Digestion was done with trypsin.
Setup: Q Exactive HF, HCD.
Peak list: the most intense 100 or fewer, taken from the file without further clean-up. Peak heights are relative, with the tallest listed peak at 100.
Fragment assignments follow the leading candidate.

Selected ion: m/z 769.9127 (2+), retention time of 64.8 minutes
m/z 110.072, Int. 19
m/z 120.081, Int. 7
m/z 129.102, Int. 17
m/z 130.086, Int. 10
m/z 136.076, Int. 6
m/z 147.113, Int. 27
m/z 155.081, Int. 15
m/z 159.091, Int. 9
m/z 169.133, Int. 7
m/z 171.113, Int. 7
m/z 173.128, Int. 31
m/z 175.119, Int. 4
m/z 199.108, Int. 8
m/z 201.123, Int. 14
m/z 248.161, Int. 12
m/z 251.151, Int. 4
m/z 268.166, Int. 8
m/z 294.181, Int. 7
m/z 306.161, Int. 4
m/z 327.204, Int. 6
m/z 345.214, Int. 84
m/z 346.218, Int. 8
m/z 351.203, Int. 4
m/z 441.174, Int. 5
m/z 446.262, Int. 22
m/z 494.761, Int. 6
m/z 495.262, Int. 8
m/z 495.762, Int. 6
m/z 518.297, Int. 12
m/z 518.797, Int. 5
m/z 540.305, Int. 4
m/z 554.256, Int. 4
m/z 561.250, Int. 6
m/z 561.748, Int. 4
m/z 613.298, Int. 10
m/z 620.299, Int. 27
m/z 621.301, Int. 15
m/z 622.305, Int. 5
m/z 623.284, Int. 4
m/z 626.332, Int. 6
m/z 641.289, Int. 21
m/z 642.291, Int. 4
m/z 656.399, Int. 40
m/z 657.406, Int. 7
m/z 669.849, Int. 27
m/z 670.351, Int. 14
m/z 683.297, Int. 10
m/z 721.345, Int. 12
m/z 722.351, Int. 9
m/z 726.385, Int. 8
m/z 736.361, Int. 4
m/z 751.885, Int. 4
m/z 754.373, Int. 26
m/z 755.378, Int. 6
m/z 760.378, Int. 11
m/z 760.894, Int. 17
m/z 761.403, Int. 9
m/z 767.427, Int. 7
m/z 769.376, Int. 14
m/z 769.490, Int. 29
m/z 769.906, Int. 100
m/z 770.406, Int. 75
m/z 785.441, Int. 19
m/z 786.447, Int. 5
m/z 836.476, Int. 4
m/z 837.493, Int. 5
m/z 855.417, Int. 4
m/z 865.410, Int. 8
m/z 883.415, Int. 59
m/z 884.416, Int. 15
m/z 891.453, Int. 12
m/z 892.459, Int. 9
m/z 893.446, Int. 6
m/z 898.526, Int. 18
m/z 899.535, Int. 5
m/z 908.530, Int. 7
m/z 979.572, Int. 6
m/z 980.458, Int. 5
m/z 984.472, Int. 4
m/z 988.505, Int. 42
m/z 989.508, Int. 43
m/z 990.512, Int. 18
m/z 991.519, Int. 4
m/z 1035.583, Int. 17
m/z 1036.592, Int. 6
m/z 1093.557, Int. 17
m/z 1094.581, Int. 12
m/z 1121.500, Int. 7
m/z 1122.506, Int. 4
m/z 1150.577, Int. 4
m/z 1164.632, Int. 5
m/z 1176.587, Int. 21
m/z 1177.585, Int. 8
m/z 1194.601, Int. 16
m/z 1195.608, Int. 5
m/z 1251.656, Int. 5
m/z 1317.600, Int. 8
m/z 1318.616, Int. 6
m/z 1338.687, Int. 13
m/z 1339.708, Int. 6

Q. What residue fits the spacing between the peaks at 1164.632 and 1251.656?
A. The gap is 87.024, which matches serine (S), residue mass 87.032.

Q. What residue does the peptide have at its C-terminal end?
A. K = lysine.

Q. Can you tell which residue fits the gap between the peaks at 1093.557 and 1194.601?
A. The spacing of 101.044 matches threonine (T), whose residue mass is 101.048.

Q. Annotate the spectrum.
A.
y1 +K: 147.11
y2 +T: 248.16
y3 +P: 345.21
y4 +T: 446.26
y6 +PI: 656.40
y7 +E: 785.44
y8 +L: 898.53
y9 +H: 1035.58
y9 2+: 518.30
y10 +E: 1164.63
y11 +S: 1251.66
y11 2+: 626.33
y12 +S: 1338.69
y12 2+: 669.85
y13 2+ +I: 726.39
b2 +SI: 201.12
b6: 641.29
b7 +L: 754.37
b8 +E: 883.42
b10 +PI: 1093.56
b11 +T: 1194.60
y1-H2O: 129.10
y1-NH3: 130.09
y3-H2O: 327.20
y7-H2O: 767.43
b6-H2O: 623.28
b7-H2O: 736.36
b8-H2O: 865.41
b11-H2O: 1176.59
a2: 173.13
a6: 613.30
a8: 855.42
parent 2+: 769.91
TP-CO internal: 171.11
TP internal: 199.11
HL internal: 251.15
SSEH internal: 441.17
immonium H: 110.07
y3 isotope: 346.22
y9 2+ isotope: 518.80
b6 isotope: 642.29
y6 isotope: 657.41
y12 2+ isotope: 670.35
b7 isotope: 755.38
parent 2+ isotope: 770.41
y7 isotope: 786.45
b8 isotope: 884.42
y8 isotope: 899.54
y9 isotope: 1036.59
b11-H2O isotope: 1177.59
b11 isotope: 1195.61

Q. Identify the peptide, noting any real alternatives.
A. {"SISSEHLEPITPTK": 0.99}

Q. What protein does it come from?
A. Transcription elongation factor SPT5 (SUPT5H, O00267), residues 1024 to 1037.

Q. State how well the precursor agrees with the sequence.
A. Since the calculated m/z is 769.9067, the error works out to +7.8 ppm.

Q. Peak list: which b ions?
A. b2, b6, b7, b8, b10 and b11.

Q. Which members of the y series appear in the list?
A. y1, y2, y3, y4, y6, y7, y8, y9, y10, y11, y12 and y13.